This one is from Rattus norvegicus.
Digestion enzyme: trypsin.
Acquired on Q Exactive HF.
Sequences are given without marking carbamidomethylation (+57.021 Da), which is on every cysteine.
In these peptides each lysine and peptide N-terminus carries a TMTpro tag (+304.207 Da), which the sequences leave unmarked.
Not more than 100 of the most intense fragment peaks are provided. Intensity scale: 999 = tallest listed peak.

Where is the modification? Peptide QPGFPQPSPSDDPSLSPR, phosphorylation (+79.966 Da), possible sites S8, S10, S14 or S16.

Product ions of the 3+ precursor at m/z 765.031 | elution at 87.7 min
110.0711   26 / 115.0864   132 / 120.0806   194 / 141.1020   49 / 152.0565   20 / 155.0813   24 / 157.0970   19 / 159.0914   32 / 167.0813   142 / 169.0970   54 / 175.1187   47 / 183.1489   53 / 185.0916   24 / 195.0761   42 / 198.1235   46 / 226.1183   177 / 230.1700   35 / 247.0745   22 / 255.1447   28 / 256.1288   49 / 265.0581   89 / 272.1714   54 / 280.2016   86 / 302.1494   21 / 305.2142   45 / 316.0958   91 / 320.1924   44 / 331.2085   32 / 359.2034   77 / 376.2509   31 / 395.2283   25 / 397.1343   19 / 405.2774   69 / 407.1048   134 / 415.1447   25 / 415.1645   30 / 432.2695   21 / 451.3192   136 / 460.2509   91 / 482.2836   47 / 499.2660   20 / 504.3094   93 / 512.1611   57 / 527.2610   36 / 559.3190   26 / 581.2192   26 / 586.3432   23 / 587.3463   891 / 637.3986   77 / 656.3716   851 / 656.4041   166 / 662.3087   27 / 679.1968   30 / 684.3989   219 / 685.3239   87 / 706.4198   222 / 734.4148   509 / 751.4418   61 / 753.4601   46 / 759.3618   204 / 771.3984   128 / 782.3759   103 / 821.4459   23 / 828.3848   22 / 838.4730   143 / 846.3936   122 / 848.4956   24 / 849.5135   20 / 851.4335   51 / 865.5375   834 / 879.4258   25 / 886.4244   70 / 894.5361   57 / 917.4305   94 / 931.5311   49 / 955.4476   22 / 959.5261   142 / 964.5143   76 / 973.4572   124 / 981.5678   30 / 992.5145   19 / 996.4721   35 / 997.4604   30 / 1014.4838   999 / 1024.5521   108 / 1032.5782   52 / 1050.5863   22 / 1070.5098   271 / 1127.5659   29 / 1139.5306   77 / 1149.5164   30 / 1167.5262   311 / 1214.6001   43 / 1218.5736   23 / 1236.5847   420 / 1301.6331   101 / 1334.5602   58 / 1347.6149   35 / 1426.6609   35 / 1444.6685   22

site: S8 | peptide: QPGFPQPS(ph)PSDDPSLSPR. ion(s): y9 at 973.4572 and y10 at 1070.5098 | fits: S8 | does not fit: S10. The assignment to S8 agrees with y6 at 656.3716, y7 at 771.3984 and y10 at 1070.5098, while the assignment to S14 does not. The modification must be on S8, not on S16, to fit y6 at 656.3716, y7 at 771.3984 and y10 at 1070.5098.

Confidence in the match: very high, 99%
Peak annotations: Imm-F = 120.0806, y1 = 175.1187, y2-NH3 = 255.1447, y2 = 272.1714, PGF internal = 302.1494, tag ion = 305.2142, y3 = 359.2034, a1 = 405.2774, PSDD internal = 415.1447, PGFPQ internal = 527.2610, y5 = 559.3190, b3 = 587.3463, y6 = 656.3716, PS(ph)PSDD internal = 679.1968, a4 = 706.4198, b4 = 734.4148, prec-NH3 3+ = 759.3618, y7 = 771.3984, y8 = 886.4244, a6 = 931.5311, y9-H2O = 955.4476, b6 = 959.5261, y9 = 973.4572, y10 = 1070.5098, y11-H3PO4 = 1139.5306, y12-H3PO4 = 1236.5847, y12 = 1334.5602